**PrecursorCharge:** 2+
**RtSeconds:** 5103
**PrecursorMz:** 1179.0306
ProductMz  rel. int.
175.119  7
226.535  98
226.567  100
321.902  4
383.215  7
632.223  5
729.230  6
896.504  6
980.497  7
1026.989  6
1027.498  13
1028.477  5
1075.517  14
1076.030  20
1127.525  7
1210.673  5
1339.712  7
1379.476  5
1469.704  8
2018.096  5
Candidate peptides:
1) [Gln->pyro-Glu]-QFDEEDAAEESNISAELIAHR, 0.90
Error: +0.5 ppm; Matched intensity: 13%; Backbone bonds with an ion: 6 of 20; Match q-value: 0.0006; Measured neutral mass: 2356.047 Da; Stretches of unproven order: Q1-E5, D6-E9, S11-I13, S14-I18, A19-H20
Annotation:
y1 175.119
y3 383.215
b5 632.223
b6-H2O 729.230
y8 896.504
y11 1210.673
y12 1339.712

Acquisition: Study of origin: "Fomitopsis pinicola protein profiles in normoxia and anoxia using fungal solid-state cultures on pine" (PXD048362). The sample was obtained from Fomitopsis pinicola. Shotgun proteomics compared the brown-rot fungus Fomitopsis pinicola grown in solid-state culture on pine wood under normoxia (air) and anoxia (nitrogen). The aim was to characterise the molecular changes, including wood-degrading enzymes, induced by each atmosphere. The sample was digested using trypsin. Instrument: Orbitrap Exploris 480.